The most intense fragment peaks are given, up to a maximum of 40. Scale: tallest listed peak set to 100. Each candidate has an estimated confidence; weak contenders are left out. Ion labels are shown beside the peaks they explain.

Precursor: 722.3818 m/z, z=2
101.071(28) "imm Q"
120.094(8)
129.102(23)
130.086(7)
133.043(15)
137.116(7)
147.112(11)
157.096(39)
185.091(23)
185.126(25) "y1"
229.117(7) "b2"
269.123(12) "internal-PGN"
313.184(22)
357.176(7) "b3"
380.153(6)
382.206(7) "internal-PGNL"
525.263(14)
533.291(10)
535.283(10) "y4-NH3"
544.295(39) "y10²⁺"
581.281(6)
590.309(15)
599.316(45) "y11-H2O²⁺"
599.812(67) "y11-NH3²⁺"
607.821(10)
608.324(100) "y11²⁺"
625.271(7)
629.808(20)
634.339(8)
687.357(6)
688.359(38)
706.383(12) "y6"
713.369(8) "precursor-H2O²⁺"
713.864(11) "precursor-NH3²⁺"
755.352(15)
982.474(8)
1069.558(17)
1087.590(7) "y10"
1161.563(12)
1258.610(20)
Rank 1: LDQPGNLPGSNR(+10)R(+10) [60%]

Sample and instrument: The biological source of the sample is Homo sapiens. Recorded for this sample: strain: HEK293T; material: nuclear extract pull-down; extract: mononucleosome pull-down, in-gel digest; bait: H2AK119ub1 mononucleosome and unmodified H2A mononucleosome mixed. The sample was digested using trypsin. Fragment spectra were generated by HCD and measured on Q Exactive.